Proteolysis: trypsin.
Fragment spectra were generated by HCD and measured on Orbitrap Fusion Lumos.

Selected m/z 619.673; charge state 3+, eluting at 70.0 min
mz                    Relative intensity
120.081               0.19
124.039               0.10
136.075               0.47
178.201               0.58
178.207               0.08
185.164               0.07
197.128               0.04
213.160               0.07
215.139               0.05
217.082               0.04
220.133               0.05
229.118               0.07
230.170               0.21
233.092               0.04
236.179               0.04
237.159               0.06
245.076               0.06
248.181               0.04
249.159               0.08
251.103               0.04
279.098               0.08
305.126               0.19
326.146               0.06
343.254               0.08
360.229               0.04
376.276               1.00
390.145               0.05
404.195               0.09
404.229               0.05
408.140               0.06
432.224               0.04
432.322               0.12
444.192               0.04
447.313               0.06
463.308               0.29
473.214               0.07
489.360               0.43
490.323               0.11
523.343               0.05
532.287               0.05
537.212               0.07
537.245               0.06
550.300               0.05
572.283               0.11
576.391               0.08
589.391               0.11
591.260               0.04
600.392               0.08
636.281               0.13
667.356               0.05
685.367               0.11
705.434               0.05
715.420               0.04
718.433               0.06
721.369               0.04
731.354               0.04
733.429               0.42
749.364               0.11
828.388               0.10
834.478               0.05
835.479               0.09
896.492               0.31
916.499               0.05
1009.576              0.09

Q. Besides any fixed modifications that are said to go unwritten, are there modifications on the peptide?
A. Yes: oxidation on M2 and a TMT 6/10/11-plex tag on K15.

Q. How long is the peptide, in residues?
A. It contains 15 residues.

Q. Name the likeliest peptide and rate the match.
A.
* GM(ox)GGAFVLVLYDEIK(tmt)	high, 99%

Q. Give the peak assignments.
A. 120.08 is immonium F; 136.08 is immonium Y; 185.16 is internal VL-CO; 213.16 is internal VL; 217.08 is internal DE-CO; 230.17 is cleaved tag; 245.08 is internal DE; 251.10 is internal YD-CO; 279.10 is internal YD; 326.15 is b5-CH4SO; 360.23 is internal FVL; 376.28 is y1; 390.15 is b5; 408.14 is internal YDE; 473.21 is b6-CH4SO; 489.36 is y2; 537.21 is b6; 572.28 is b7-CH4SO; 600.39 is y3-H2O; 636.28 is b7; 685.37 is b8-CH4SO; 715.42 is y4-H2O; 721.37 is a8; 731.35 is b8-H2O; 733.43 is y4; 749.36 is b8; 896.49 is y5; 1009.58 is y6